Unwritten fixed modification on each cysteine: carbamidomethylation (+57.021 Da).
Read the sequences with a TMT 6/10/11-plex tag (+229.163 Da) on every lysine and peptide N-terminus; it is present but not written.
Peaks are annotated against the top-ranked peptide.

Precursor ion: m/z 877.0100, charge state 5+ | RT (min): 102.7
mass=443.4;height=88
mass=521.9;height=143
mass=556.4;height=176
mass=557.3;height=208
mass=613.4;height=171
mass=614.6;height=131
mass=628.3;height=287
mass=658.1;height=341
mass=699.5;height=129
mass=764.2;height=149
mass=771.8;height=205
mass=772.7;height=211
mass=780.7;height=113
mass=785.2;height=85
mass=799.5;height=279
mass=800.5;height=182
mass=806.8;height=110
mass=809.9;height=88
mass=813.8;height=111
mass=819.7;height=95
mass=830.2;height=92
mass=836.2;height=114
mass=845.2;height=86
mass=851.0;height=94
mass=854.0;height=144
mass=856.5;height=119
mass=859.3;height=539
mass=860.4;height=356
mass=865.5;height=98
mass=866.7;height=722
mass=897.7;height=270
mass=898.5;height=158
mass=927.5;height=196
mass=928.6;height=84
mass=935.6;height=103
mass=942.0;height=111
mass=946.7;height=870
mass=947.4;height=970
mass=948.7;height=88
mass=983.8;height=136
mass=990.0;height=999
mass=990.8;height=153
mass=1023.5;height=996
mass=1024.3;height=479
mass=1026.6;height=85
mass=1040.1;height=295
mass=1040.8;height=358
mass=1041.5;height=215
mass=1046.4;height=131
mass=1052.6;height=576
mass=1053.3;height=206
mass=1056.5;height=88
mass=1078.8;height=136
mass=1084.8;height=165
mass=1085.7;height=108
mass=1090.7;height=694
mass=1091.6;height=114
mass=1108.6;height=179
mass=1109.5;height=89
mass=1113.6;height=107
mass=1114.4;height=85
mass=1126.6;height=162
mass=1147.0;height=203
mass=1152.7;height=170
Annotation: 443.4: b2, 556.4: b3, 613.4: b4, 658.1: y12++ or b10++, 799.5: b5, 800.5: b5 isotope, 859.3: y24+++, 927.5: b6, 928.6: b6 isotope, 946.7: y26+++, 1023.5: y28+++, 1026.6: y19++, 1113.6: b8
Possible peptides:
  NVLGWQDANSTEFDPTTSHPVVVDMPEHNPGQMGGTMR	90%
Modified residues: only the fixed ones | Chemical formula: C184[13C]4H287N52[15N]O62S3 | Calculated monoisotopic mass: 4380.0201 Da | Error: -1.5 ppm | Matched intensity: 27% | Protein: CTP synthase 1 (CTPS1, P17812) | Protein positions: 412-449 | Stretches of unproven order: N1-V2, D7-A8, N9-S10, T11-E12, F13-D14, P15-H19, P20-R38

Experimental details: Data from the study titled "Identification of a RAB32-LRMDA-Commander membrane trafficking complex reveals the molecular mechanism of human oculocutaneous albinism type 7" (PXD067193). The sample was prepared from Homo sapiens. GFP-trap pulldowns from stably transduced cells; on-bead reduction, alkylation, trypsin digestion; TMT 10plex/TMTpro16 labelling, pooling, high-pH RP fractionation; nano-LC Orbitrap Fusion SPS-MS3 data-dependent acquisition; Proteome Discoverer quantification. The proteins underwent trypsin digestion. These are CID spectra. Fragment m/z values are accurate only to about 0.5.